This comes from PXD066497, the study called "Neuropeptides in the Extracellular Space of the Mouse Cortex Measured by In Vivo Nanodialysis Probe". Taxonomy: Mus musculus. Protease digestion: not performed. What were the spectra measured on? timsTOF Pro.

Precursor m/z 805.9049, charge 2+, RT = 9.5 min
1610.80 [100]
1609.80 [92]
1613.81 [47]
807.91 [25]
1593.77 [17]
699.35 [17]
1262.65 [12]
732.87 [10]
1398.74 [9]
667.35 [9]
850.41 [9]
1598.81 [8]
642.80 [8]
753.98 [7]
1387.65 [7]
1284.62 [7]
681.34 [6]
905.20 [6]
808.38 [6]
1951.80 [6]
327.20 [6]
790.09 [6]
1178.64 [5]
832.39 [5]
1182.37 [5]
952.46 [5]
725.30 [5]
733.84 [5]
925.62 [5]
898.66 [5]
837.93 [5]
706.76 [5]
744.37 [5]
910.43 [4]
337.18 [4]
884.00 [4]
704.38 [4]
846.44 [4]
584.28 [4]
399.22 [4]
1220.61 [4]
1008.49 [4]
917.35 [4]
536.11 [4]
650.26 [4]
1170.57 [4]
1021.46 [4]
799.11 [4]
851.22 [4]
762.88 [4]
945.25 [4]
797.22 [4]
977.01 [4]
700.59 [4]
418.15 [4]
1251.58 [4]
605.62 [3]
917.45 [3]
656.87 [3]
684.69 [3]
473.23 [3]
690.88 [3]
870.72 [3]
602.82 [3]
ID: NVINGGSHAGNKLAMQ 99%
Calculated mass: 1609.7995 Da
Error: -2.6 ppm
Backbone bonds with an ion: 8 of 15
Neutral mass: 1609.795 Da
Fragment annotation: prec (1610.80) | y14²⁺ (699.35) | b13 (1262.65) | b15²⁺ (732.87) | b14²⁺ (667.35) | b9 (850.41) | y13²⁺ (642.80) | y13 (1284.62) | b3 (327.20) | b9-H2O (832.39) | y9-NH3 (952.46) | y7-NH3 (744.37) | y6 (704.38) | y12 (1170.57)